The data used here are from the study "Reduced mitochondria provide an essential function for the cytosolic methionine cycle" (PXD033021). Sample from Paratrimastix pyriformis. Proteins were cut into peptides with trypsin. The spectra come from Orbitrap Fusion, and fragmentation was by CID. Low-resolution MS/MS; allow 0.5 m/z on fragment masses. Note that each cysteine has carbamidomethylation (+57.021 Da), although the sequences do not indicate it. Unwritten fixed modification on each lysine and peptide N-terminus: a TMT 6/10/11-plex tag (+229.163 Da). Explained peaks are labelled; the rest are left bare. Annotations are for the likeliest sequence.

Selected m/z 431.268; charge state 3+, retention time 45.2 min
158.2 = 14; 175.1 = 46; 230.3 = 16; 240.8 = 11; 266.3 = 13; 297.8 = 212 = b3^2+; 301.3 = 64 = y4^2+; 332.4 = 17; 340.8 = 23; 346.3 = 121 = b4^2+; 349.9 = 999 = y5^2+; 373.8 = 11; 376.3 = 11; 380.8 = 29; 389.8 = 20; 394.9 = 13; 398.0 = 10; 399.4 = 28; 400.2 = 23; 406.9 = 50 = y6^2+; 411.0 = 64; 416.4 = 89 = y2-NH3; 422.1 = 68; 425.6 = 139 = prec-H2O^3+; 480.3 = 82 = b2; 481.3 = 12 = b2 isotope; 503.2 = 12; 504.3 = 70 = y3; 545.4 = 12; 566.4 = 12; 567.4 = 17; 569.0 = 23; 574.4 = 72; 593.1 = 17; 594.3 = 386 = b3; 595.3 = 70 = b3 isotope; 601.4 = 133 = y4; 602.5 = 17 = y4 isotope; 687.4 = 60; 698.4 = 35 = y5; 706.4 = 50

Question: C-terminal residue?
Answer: Residue: lysine (K).

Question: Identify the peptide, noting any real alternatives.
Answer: LHNPPAGK - 99%

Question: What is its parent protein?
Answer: Phosphotransferase (A0SNW7), residues 227 to 234 (not unique: other genes encoding it, 1).

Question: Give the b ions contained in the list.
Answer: b2, b3 and b4.

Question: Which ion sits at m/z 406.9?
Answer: m/z 406.9 is y6^2+: the last 6 residues (NPPAGK), charge 2+.

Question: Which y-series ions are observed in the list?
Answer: y3, y4, y5 and y6.